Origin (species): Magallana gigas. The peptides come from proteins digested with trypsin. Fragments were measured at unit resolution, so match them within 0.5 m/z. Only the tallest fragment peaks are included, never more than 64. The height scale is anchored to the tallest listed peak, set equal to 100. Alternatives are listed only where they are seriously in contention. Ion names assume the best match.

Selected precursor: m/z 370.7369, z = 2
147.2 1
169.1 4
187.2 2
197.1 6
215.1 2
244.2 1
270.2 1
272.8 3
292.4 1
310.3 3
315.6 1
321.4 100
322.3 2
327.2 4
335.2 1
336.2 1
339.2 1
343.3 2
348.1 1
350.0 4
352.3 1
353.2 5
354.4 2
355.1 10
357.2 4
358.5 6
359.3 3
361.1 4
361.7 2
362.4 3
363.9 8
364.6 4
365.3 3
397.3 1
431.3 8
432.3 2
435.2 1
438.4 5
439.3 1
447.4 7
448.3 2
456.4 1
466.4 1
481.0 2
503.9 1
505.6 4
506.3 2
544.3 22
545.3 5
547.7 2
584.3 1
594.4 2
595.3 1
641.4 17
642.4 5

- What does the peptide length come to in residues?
  It has 7 residues.

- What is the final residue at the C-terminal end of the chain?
  Lysine [K].

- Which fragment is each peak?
  321.4 y6^2 | 544.3 y5 | 641.4 y6 | 431.3 y4 | 197.1 b2 | 545.3 y5+i | 642.4 y6+i | 357.2 y3-17 | 169.1 a2 | 310.3 b3 | 361.7 prec-18^2 | 432.3 y4+i | 594.4 b6

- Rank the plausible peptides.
  VPIGVQK, very likely, 90%

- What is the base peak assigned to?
  What appears at m/z 321.4 is y6^2, namely the last 6 residues (PIGVQK), charge 2+.

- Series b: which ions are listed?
  b2, b3 and b6.

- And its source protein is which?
  Ig-like domain-containing protein (A0A8W8KSR3), residues 119 to 125 (not unique: other genes encoding it, 1).

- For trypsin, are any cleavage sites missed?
  No, none.